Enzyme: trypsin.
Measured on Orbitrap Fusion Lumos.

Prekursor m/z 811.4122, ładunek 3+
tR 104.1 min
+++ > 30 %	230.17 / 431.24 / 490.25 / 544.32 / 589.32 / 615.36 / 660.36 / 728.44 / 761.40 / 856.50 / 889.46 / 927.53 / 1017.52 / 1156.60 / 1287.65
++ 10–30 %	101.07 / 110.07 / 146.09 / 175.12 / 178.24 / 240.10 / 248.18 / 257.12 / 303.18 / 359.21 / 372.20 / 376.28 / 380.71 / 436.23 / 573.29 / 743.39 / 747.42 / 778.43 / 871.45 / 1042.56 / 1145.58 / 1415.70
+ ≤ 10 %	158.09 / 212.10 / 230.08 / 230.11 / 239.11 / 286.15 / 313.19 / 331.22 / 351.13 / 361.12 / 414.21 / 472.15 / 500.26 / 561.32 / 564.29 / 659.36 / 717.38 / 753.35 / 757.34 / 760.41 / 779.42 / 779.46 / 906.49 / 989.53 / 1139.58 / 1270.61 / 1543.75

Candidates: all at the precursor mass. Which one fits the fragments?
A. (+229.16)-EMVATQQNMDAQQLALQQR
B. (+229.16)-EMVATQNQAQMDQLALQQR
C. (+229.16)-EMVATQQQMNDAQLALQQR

Answer C: (+229.16)-EMVATQQQMNDAQLALQQR.

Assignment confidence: near certain
Peaks accounted for: 101.07 Q immonium | 158.09 y(1)-NH3 | 175.12 y(1) | 212.10 internal TQ-H2O | 230.08 internal ND | 230.11 internal TQ | 230.17 whole tag | 257.12 internal QQ | 286.15 y(2)-NH3 | 303.18 y(2) | 313.19 internal AQL | 331.22 a(1) | 359.21 b(1) | 361.12 internal MND | 414.21 y(3)-NH3 | 431.24 y(3) | 490.25 b(2) | 544.32 y(4) | 561.32 a(3) | 589.32 b(3) | 615.36 y(5) | 660.36 b(4) | 728.44 y(6) | 743.39 b(5)-H2O | 761.40 b(5) | 856.50 y(7) | 871.45 b(6)-H2O | 889.46 b(6) | 927.53 y(8) | 989.53 a(7) | 1017.52 b(7) | 1042.56 y(9) | 1139.58 y(10)-NH3 | 1145.58 b(8) | 1156.60 y(10) | 1270.61 y(11)-NH3 | 1287.65 y(11) | 1415.70 y(12) | 1543.75 y(13)